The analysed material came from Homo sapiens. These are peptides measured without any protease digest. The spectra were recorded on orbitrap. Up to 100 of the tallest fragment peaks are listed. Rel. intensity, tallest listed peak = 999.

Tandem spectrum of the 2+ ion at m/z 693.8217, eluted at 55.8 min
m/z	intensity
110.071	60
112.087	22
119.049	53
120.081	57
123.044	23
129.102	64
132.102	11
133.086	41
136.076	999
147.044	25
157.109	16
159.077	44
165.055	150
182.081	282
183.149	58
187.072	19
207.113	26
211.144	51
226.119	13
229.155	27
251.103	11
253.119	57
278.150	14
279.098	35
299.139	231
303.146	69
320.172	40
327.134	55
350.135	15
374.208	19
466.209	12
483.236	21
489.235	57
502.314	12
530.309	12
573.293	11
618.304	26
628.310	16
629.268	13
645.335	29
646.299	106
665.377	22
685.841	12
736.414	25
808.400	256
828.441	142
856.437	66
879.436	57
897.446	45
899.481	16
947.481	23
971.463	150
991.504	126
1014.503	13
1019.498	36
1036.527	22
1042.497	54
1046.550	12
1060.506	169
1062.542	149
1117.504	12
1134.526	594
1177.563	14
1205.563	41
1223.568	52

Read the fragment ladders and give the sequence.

Precursor m/z = 693.8217, charge = 2+, neutral mass = 1385.629 Da.

From a start of water plus a proton (19.018), the y ions read from the C-terminal end:
y1 182.081: +163.063 = Y
y2 253.119: +71.038 = A
y 897.446: +644.327 = unidentified residues
y 1060.506: +163.060 = Y
y 1223.568: +163.062 = Y
Intact peptide (MH+) less the final y ion: 163.07 = Y

b ladder, starting at 1.007 for a proton, read from the N-terminus:
b2 327.134: +326.127 = a mass that would fit Y + Y
b4 646.299: +319.165 = a mass that would fit R + Y
b6 856.437: +210.138 = a mass that would fit L/I + P
b7 1019.498: +163.061 = Y
b8 1134.526: +115.028 = D
b9 1205.563: +71.037 = A
Remaining mass between the last b ion and MH+ - H2O: 163.06 = Y

From b 646.299, y 897.446 and the neutral mass: 156.10 = R

Together the steps give YYYR<210.138>YDAY, with each open stretch written as its mass.

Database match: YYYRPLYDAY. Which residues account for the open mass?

210.138: PL, 210.137 by calculation
The peptide's calculated mass is 1385.629 Da.

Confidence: 99%
Peak identities: immonium R-NH3 = 112.087; immonium Y = 136.076; internal DA-CO = 159.077; y1 = 182.081; internal PL-CO = 183.149; internal DA = 187.072; internal PL = 211.144; internal YD-CO = 251.103; y2 = 253.119; internal YD = 279.098; a2 = 299.139; internal YR = 320.172; b2 = 327.134; y3-H2O = 350.135; internal PLY = 374.208; internal YYR = 483.236; internal PLYD = 489.235; internal YRPL = 530.309; a4 = 618.304; b4-NH3 = 629.268; b4 = 646.299; a6 = 828.441; b6 = 856.437; y7-H2O = 879.436; y7 = 897.446; a7 = 991.504; b7 = 1019.498; y8-H2O = 1042.497; y8 = 1060.506; b8-NH3 = 1117.504; b8 = 1134.526; a9 = 1177.563; b9 = 1205.563; y9 = 1223.568